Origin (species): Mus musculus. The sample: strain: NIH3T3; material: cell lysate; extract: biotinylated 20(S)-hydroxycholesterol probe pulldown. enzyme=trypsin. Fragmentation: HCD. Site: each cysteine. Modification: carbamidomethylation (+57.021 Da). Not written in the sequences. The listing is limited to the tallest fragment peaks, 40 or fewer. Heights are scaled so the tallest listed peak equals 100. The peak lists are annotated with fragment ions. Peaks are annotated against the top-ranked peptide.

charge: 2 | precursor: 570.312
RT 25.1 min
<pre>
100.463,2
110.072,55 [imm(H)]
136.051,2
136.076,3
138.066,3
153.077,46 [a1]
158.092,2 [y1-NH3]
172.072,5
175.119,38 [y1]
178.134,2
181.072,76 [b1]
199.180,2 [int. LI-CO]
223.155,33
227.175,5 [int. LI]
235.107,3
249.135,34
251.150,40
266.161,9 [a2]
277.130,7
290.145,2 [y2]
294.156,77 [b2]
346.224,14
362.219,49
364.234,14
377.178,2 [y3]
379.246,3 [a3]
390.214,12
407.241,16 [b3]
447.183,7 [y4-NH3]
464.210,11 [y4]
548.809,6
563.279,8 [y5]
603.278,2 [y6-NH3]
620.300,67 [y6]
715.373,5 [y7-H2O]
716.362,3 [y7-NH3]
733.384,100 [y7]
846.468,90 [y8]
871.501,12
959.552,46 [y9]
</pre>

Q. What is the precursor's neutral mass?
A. With 1.00728 as the proton mass, (m/z − 1.00728) × 2 = 1138.609 Da.

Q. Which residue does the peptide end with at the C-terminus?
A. Arginine, symbol R.

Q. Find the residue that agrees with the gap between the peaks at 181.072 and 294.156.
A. The difference is 113.084, which corresponds to leucine or isoleucine (L/I), residue mass 113.084.

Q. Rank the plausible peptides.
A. {"[+43.0058]-HLIIGVSSDR": 0.90}

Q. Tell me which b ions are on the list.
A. b1, b2 and b3.

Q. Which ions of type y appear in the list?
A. y1, y2, y3, y4, y5, y6, y7, y8 and y9.